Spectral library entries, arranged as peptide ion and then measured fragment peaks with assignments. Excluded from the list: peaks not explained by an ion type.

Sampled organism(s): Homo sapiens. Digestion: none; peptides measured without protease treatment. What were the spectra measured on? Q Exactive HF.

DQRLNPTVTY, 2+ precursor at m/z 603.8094
84.0449; 11 <imm(Q-NH3)>
86.0970; 50 <imm(L/I)>
87.0558; 6 <imm(N)>
88.0398; 9 <a1>
101.0714; 10 <imm(Q)>
136.0757; 41 <imm(Y)>
171.1130; 21 <internal PT-CO>
173.1285; 19 <internal TV-CO>
181.0970; 34 <internal PT-H2O>
182.0812; 96 <y1>
183.1141; 6 <internal TV-H2O>
199.1076; 9 <internal PT>
201.1231; 19 <internal TV>
265.1188; 16 <y2-H2O>
283.1288; 100 <y2>
314.1637; 13 <b5++>
400.1931; 12 <b3>
404.2086; 34 <b7-H2O++>
413.2128; 10 <b7++>
512.2938; 18 <internal QRLN>
513.2799; 11 <b4>
610.2917; 10 <b5-NH3>
627.3214; 64 <b5>
797.4246; 10 <a7>
825.4216; 26 <b7>
896.4963; 54 <a8>
907.4716; 7 <b8-NH3>
924.4891; 32 <b8>
1025.5339; 6 <b9>
Match probability: 99%